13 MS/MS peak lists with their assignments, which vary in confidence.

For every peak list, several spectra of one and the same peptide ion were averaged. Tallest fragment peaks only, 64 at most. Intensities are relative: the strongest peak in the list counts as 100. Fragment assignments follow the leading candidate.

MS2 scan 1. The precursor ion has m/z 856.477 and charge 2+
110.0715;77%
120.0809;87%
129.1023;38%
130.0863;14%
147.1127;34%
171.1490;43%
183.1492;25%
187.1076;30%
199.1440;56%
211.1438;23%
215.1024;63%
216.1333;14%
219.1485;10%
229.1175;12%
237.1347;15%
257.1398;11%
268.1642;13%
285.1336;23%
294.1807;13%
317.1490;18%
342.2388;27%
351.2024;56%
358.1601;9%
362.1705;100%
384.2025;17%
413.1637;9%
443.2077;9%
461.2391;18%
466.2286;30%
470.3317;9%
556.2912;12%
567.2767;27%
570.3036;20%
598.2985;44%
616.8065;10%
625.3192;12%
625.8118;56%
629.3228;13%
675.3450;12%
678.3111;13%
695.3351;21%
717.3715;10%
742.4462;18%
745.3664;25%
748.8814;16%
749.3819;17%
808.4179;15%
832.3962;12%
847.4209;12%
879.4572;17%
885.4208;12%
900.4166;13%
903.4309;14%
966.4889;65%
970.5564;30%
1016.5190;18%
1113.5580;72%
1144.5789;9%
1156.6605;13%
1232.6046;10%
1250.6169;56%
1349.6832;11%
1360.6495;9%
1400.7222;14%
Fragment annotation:
* 342.2388 = y3
* 470.3317 = y4
* 742.4462 = y7
* 970.5564 = y9
* 1156.6605 = y11
* 1400.7222 = y13
* 199.1440 = b2
* 556.2912 = b5
* 625.3192 = b6-H2O
* 171.1490 = a2
Proposed peptides:
- VVIDESVIDGQSKPLL [highly likely]
Matched intensity: 14%; Protein match: ATP-dependent Clp protease ATP-binding subunit ClpX (clpX, P0A6H1)

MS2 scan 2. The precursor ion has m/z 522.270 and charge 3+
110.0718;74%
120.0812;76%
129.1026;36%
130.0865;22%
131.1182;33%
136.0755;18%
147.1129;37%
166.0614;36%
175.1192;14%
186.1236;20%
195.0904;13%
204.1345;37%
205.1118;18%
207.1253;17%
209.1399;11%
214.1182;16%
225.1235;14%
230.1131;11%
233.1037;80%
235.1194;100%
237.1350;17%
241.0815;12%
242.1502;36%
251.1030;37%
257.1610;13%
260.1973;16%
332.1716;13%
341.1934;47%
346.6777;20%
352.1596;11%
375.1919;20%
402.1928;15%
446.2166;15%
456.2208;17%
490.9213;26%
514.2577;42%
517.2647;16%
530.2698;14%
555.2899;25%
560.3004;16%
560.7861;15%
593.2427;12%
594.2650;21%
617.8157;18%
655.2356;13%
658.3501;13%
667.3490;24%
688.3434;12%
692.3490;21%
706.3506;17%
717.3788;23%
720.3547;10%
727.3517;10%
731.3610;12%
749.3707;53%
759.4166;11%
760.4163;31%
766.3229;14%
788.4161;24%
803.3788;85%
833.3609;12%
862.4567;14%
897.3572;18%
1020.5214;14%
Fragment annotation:
* 147.1129 = y1
* 260.1973 = y2
* 717.3788 = y6
* 788.4161 = y7
* 251.1030 = b2
* 129.1026 = y1-H2O
* 130.0865 = y1-NH3
* 514.2577 = y9-H2O^2+
* 136.0755 = immonium Y
Proposed peptides:
- YSLRQEAN(deam)NDILK [about even]
- YSLRQEANN(deam)DILK [about even]
Protein match: UPF0325 protein YaeH (yaeH, P62768)

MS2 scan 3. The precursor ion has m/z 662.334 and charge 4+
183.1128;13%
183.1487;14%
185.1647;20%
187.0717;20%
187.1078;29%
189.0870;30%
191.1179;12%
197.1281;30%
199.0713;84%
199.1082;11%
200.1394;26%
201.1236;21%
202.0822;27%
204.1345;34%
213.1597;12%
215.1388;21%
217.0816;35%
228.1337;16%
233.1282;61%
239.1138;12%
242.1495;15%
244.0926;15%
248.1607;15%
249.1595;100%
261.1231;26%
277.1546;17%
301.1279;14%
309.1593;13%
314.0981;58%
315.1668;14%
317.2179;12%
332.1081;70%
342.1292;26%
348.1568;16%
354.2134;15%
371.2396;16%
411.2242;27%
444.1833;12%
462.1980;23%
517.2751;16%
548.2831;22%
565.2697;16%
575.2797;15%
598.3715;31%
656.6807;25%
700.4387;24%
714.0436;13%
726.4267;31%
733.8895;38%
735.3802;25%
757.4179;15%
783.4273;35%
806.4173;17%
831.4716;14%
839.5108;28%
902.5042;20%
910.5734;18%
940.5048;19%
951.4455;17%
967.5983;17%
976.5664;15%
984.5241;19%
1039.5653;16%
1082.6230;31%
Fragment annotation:
* 371.2396 = y3
* 598.3715 = y6
* 726.4267 = y7
* 839.5108 = y8
* 976.5664 = y9
* 757.4179 = y14^2+
* 984.5241 = y18^2+
* 656.6807 = y18^3+
* 277.1546 = b2
* 354.2134 = y3-NH3
* 249.1595 = a2
Proposed peptides:
- YIESGEPEDLHDLTAHLQGGIPVR [highly likely]
Matched intensity: 20%

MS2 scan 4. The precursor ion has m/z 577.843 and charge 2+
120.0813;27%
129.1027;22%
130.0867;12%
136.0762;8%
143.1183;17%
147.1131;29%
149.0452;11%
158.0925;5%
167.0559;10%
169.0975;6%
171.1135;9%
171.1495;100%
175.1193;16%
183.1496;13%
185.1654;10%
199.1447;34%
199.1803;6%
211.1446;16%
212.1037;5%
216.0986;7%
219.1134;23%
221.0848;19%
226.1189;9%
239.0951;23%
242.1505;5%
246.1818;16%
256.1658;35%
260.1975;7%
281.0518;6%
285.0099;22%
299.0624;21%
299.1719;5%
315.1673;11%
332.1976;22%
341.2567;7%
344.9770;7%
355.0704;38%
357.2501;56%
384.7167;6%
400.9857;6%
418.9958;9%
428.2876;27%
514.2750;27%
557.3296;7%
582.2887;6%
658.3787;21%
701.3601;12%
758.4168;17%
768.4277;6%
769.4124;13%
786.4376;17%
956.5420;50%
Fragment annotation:
* 147.1131 = y1
* 260.1975 = y2
* 357.2501 = y3
* 428.2876 = y4
* 557.3296 = y5
* 658.3787 = y6
* 786.4376 = y7
* 956.5420 = y9
* 199.1447 = b2
* 256.1658 = b3
* 129.1027 = y1-H2O
* 130.0867 = y1-NH3
* 768.4277 = y7-H2O
* 769.4124 = y7-NH3
* 384.7167 = y7-H2O^2+
* 171.1495 = a2
* 143.1183 = internal GL-CO
* 169.0975 = internal AP
* 171.1135 = internal GL
* 183.1496 = internal PL-CO
* 211.1446 = internal PL
* 242.1505 = internal LQ
* 299.1719 = internal GLQ
Proposed peptides:
- VVGLQTEAPLK [almost certain]
Matched intensity: 56%

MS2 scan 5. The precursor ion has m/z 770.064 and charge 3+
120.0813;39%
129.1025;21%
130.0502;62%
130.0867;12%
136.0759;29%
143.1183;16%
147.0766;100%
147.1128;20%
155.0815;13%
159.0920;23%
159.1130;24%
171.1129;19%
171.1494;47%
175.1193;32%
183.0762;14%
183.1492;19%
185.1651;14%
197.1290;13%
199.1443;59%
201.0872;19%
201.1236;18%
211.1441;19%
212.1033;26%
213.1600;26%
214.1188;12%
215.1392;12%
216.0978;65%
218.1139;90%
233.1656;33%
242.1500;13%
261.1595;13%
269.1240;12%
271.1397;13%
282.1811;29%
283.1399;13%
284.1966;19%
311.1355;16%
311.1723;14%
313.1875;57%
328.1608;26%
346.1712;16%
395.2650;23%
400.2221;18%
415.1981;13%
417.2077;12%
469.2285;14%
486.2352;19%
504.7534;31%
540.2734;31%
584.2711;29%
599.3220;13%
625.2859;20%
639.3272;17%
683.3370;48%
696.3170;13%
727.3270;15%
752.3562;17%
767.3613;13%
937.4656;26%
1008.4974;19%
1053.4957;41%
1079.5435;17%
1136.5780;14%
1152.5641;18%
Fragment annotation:
* 147.0766 = y1
* 218.1139 = y2
* 346.1712 = y3
* 417.2077 = y4
* 199.1443 = b2
* 313.1875 = b3
* 727.3270 = b7
* 937.4656 = b9
* 1008.4974 = b10
* 1079.5435 = b11
* 130.0502 = y1-NH3
* 201.0872 = y2-NH3
* 328.1608 = y3-H2O
* 171.1494 = a2
* 271.1397 = internal AQA
* 282.1811 = internal PIA
* 311.1723 = internal VNP
* 400.2221 = internal LSQA
* 415.1981 = internal SQAQ
* 625.2859 = internal PSDDPI
Proposed peptides:
- VVNPSDDPIAASQAVVLSQAQAQ [highly likely]
Matched intensity: 42%; Protein match: Flagellar hook-associated protein 3 (flgL, P29744)

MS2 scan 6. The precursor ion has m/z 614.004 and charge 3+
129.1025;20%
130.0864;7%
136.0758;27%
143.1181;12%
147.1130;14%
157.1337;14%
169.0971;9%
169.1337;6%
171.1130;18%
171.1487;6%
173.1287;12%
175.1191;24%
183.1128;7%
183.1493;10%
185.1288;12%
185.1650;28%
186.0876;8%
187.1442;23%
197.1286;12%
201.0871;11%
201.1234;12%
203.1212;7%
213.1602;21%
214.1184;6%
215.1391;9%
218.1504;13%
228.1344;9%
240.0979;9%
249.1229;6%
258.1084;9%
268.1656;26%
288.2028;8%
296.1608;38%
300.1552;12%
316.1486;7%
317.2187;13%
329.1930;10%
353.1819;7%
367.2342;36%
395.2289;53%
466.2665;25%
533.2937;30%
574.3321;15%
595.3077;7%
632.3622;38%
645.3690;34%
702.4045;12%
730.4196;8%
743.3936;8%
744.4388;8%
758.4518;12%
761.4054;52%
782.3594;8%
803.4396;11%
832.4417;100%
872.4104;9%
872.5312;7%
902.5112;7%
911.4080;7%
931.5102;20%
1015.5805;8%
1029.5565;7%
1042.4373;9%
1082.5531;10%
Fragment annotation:
* 175.1191 = y1
* 574.3321 = y5
* 645.3690 = y6
* 758.4518 = y7
* 872.4104 = b7
* 1082.5531 = b9
* 136.0758 = immonium Y
Proposed peptides:
- YESLHELPLIANTIAR [highly likely]
Matched intensity: 12%; Protein match: Ketol-acid reductoisomerase (NADP(+)) (ilvC, P05793)

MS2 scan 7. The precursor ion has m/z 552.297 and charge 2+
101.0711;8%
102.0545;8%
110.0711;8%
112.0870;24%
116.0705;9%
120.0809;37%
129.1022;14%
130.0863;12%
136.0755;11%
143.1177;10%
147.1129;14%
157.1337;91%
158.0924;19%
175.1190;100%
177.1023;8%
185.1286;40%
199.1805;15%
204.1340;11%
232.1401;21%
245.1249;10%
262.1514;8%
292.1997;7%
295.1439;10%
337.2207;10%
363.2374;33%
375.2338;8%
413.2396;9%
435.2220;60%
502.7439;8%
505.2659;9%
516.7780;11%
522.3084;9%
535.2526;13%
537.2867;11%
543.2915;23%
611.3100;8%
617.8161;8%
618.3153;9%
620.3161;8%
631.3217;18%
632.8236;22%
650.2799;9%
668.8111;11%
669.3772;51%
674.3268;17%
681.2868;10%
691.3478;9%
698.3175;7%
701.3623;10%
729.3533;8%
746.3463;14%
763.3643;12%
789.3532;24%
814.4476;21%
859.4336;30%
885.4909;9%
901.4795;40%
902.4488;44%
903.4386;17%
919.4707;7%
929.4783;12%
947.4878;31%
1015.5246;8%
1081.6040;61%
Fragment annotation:
* 175.1190 = y1
* 262.1514 = y2
* 375.2338 = y3
* 522.3084 = y4
* 669.3772 = y5
* 919.4707 = y7
* 516.7780 = y8^2+
* 185.1286 = b2
* 435.2220 = b4
* 729.3533 = b6
* 929.4783 = b8
* 158.0924 = y1-NH3
* 245.1249 = y2-NH3
* 789.3532 = y6-NH3
* 902.4488 = y7-NH3
* 1015.5246 = y8-NH3
* 157.1337 = a2
* 701.3623 = a6
* 901.4795 = a8
* 543.2915 = prec-H2O^2+
* 295.1439 = internal FF
* 112.0870 = immonium R-NH3
* 120.0809 = immonium F
* 903.4386 = y7-NH3 iso1
Proposed peptides:
- ALLDFFLSR with a sodium ion in place of a proton (+21.982 Da) (unlocalised) [almost certain]
Protein match: Cell division topological specificity factor (minE, P0A734)

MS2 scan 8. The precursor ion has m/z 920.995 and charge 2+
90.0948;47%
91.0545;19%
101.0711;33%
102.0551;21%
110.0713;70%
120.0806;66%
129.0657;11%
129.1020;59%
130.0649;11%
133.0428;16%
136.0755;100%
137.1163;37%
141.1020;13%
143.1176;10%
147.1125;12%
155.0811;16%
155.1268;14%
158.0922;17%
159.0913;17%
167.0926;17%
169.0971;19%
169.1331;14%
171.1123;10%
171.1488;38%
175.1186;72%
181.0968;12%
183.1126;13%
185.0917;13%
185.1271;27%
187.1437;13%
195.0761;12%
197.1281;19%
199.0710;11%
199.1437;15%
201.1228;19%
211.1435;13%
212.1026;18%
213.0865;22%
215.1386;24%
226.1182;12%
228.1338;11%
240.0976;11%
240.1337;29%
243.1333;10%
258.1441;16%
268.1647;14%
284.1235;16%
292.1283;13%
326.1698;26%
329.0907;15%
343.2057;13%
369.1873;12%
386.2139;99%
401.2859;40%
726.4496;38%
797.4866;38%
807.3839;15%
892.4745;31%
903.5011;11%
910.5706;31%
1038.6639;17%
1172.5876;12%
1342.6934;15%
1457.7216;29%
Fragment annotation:
* 175.1186 = y1
* 401.2859 = y3
* 726.4496 = y6
* 797.4866 = y7
* 910.5706 = y8
* 1038.6639 = y9
* 199.1437 = b2
* 158.0922 = y1-NH3
* 171.1488 = a2
* 102.0551 = immonium E
* 133.0428 = immonium C(cam)
Proposed peptides:
- VVEGC(cam)EEKLAPLDLIR [highly likely]
Matched intensity: 22%; Protein match: Putative selenoprotein YdfZ (ydfZ, P64463)

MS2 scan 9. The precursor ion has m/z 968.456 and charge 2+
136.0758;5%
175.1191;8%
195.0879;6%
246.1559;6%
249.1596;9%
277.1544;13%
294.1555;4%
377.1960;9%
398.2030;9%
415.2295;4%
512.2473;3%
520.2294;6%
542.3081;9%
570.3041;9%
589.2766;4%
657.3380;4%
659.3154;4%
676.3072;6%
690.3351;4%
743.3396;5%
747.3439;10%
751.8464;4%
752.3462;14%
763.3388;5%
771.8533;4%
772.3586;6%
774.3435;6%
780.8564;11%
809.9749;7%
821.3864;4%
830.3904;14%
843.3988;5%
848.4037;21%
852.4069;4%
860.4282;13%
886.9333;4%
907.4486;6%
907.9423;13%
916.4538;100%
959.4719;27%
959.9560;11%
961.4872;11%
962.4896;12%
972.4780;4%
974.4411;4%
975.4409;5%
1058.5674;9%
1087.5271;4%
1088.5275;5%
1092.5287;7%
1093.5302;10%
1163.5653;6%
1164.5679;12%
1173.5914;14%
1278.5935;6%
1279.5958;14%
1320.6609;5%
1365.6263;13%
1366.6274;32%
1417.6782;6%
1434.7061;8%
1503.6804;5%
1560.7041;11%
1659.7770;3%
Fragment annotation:
* 175.1191 = y1
* 246.1559 = y2
* 962.4896 = y9
* 1093.5302 = y10
* 1164.5679 = y11
* 1279.5958 = y12
* 1366.6274 = y13
* 1503.6804 = y14
* 752.3462 = y14^2+
* 1560.7041 = y15
* 780.8564 = y15^2+
* 1659.7770 = y16
* 830.3904 = y16^2+
* 886.9333 = y17^2+
* 277.1544 = b2
* 570.3041 = b5
* 657.3380 = b6
* 772.3586 = b7
* 843.3988 = b8
* 974.4411 = b9
* 1087.5271 = b10
* 774.3435 = y7-H2O
* 743.3396 = y14-H2O^2+
* 771.8533 = y15-H2O^2+
* 821.3864 = y16-H2O^2+
* 415.2295 = b4-H2O
* 249.1596 = a2
* 542.3081 = a5
* 959.4719 = prec-H2O^2+
* 959.9560 = prec-NH3^2+
* 195.0879 = internal GH
* 294.1555 = internal VGH
* 136.0758 = immonium Y
* 975.4409 = b9 iso1
* 1088.5275 = b10 iso1
Proposed peptides:
- YLVGHSDAMIGTAVC(cam)N(deam)AR [almost certain]
Matched intensity: 49%; Protein match: Cystathionine beta-lyase MetC (metC, P06721)

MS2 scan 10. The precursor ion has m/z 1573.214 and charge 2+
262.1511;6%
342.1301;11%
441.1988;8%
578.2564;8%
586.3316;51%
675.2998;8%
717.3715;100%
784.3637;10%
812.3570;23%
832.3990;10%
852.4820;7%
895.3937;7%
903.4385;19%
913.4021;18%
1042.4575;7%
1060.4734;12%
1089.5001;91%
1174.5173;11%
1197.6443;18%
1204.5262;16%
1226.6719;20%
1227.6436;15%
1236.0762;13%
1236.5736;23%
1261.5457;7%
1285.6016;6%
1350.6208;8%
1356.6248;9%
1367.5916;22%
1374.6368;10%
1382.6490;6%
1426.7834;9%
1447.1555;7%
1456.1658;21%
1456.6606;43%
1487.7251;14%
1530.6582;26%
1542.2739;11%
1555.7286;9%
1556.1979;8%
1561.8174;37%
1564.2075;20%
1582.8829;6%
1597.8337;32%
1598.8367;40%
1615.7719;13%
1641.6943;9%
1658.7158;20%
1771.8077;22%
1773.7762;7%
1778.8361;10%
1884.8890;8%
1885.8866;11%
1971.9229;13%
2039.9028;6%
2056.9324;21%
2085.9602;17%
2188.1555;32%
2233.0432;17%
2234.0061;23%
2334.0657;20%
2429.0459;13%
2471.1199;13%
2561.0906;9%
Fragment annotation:
* 262.1511 = y2
* 586.3316 = y6
* 717.3715 = y7
* 832.3990 = y8
* 903.4385 = y9
* 1089.5001 = y11
* 1204.5262 = y12
* 1367.5916 = y13
* 1530.6582 = y14
* 1658.7158 = y15
* 1771.8077 = y16
* 1884.8890 = y17
* 1971.9229 = y18
* 2085.9602 = y19
* 2233.0432 = y20
* 2334.0657 = y21
* 2471.1199 = y22
* 1236.0762 = y22^2+
* 1285.6016 = y23^2+
* 1456.1658 = y26^2+
* 675.2998 = b6
* 812.3570 = b7
* 913.4021 = b8
* 1060.4734 = b9
* 1174.5173 = b10
* 1261.5457 = b11
* 1374.6368 = b12
* 1487.7251 = b13
* 1615.7719 = b14
* 1778.8361 = b15
* 2056.9324 = b17
* 2429.0459 = b21
* 1641.6943 = y15-NH3
* 1447.1555 = y26-H2O^2+
* 895.3937 = b8-H2O
* 1042.4575 = b9-H2O
* 1356.6248 = b12-H2O
* 2039.9028 = b17-NH3
* 784.3637 = a7
* 1564.2075 = prec-H2O^2+
* 342.1301 = internal PDE
* 441.1988 = internal PDEV
* 578.2564 = internal PDEVH
* 1236.5736 = y22^2+ iso1
* 1456.6606 = y26^2+ iso1
* 1885.8866 = y17 iso1
Proposed peptides:
- YAPDEVHTFNSLLQYYDGEADMPGGLSR [almost certain]
Matched intensity: 74%; Protein match: Fe(3+) dicitrate transport protein FecA (fecA, P13036)

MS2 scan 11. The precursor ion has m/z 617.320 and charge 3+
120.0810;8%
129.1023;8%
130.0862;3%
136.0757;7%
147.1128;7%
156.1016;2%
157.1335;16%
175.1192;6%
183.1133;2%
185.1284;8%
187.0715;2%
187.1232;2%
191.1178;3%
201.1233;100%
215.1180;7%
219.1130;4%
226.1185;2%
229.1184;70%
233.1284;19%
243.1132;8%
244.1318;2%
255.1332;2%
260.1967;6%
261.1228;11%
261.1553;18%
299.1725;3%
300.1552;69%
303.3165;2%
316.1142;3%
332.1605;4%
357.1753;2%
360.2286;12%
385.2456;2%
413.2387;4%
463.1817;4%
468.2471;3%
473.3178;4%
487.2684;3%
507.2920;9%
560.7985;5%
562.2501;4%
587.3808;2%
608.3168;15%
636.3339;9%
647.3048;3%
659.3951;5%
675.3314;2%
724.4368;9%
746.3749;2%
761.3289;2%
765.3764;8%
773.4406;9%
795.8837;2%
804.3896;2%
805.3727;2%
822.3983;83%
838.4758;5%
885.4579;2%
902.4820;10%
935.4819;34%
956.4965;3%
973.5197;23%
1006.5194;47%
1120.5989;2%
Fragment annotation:
* 147.1128 = y1
* 260.1967 = y2
* 587.3808 = y5
* 795.8837 = b13^2+
* 129.1023 = y1-H2O
* 130.0862 = y1-NH3
* 136.0757 = immonium Y
Proposed peptides:
- YNDDRGKDWIIVDIK [about even]

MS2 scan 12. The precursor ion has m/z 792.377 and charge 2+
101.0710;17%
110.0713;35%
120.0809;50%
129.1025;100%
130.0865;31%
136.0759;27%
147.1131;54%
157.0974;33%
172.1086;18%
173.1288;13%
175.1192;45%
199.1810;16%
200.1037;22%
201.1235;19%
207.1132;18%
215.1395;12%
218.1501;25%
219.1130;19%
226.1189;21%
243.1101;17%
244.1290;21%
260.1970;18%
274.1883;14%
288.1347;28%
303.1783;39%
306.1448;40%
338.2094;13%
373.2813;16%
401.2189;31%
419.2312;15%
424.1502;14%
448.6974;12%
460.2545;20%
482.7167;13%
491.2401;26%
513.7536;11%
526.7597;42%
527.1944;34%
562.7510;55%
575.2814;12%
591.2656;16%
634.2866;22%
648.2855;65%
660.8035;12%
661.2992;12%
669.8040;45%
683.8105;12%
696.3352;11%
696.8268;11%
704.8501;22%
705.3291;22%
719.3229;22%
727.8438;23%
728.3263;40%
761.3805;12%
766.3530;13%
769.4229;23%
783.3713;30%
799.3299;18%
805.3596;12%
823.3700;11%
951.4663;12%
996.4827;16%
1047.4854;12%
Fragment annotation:
* 147.1131 = y1
* 218.1501 = y2
* 460.2545 = y5
* 823.3700 = y8
* 157.0974 = b2
* 244.1290 = b3
* 761.3805 = b7
* 130.0865 = y1-NH3
* 201.1235 = y2-NH3
* 805.3596 = y8-H2O
* 1047.4854 = y10-H2O
* 705.3291 = y13-H2O^2+
* 226.1189 = b3-H2O
* 129.1025 = a2
* 783.3713 = prec-H2O^2+
* 243.1101 = internal GNA
* 101.0710 = immonium Q
* 120.0809 = immonium F
Proposed peptides:
- GVSFQELPIDGNAAK with a potassium ion in place of a proton (+37.956 Da); the site is not settled [almost certain]
Protein match: Glutaredoxin 3 (grxC, P0AC62)

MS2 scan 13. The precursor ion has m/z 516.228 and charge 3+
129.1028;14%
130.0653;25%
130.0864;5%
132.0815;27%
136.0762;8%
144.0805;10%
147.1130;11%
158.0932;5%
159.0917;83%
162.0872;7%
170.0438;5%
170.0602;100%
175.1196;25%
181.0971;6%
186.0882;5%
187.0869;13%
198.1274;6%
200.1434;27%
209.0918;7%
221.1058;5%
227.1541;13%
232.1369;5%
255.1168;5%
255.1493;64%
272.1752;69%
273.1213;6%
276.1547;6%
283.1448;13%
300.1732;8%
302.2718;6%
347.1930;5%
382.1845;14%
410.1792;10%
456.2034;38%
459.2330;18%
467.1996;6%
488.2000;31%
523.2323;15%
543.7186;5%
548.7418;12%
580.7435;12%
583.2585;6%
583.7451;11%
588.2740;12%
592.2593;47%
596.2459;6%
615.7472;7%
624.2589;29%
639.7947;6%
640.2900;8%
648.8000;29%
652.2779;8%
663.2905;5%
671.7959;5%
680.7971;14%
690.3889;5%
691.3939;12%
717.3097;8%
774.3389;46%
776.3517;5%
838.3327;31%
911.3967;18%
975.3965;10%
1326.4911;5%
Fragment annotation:
* 175.1196 = y1
* 523.2323 = y5
* 652.2779 = y6
* 838.3327 = y8
* 975.3965 = y9
* 488.2000 = y9^2+
* 580.7435 = y11^2+
* 624.2589 = y12^2+
* 680.7971 = y13^2+
* 300.1732 = b2
* 158.0932 = y1-NH3
* 459.2330 = y5-CH4SO
* 588.2740 = y6-CH4SO
* 717.3097 = y7-CH4SO
* 774.3389 = y8-CH4SO
* 911.3967 = y9-CH4SO
* 456.2034 = y9-CH4SO^2+
* 543.7186 = y10-NH3^2+
* 548.7418 = y11-CH4SO^2+
* 592.2593 = y12-CH4SO^2+
* 615.7472 = y12-NH3^2+
* 648.8000 = y13-CH4SO^2+
* 671.7959 = y13-H2O^2+
* 272.1752 = a2
* 273.1213 = internal SGQ
* 410.1792 = internal SGQH
* 159.0917 = immonium W
Proposed peptides:
- WLSGQHGEEGGSM(ox)R [almost certain]
Matched intensity: 55%; Protein match: Uncharacterized protein YjeI (yjeI, P0AF70)

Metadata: Material from Escherichia coli was analysed. Peptide fragmentation: HCD.